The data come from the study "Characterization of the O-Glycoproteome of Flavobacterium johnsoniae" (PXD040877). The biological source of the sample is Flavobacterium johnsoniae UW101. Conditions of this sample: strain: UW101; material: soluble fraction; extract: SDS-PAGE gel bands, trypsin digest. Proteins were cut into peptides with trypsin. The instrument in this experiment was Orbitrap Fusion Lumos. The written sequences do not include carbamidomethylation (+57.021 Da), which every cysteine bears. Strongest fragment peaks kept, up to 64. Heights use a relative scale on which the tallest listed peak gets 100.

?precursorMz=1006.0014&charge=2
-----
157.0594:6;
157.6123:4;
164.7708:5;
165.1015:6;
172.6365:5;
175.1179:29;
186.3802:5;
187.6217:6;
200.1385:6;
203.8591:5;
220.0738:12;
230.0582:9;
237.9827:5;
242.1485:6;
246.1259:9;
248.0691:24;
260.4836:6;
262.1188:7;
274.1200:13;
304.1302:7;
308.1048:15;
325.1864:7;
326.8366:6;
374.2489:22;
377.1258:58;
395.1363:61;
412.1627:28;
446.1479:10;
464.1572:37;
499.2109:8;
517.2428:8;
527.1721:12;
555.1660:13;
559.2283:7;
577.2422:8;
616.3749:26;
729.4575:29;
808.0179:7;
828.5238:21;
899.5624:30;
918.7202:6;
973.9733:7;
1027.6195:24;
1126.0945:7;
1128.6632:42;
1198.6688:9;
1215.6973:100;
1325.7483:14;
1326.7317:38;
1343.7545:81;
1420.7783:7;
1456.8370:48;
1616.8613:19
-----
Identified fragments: y1 = 175.1179; AK internal = 200.1385; a2 = 220.0738; b2-H2O = 230.0582; IQ internal = 242.1485; CI-CO internal = 246.1259; b2 = 248.0691; CI internal = 274.1200; FC internal = 308.1048; y3 = 374.2489; b3-H2O = 377.1258; b3 = 395.1363; a4 = 527.1721; b4 = 555.1660; y5 = 616.3749; y6 = 729.4575; y7 = 828.5238; y8 = 899.5624; y9 = 1027.6195; y10 = 1128.6632; y11-NH3 = 1198.6688; y11 = 1215.6973; y12-H2O = 1325.7483; y12-NH3 = 1326.7317; y12 = 1343.7545; y13 = 1456.8370; y14 = 1616.8613
Best hit: CSFCIQSTQAVILEAKR (secure)
PTMs: only the fixed ones | Elemental formula: C85H143N25O27S2 | Matched intensity: 78% | Bonds covered: 13 of 16 | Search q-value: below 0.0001 | Species: Flavobacterium johnsoniae | Residues whose order the peaks leave open: C1-S2, L13-E14, A15-K16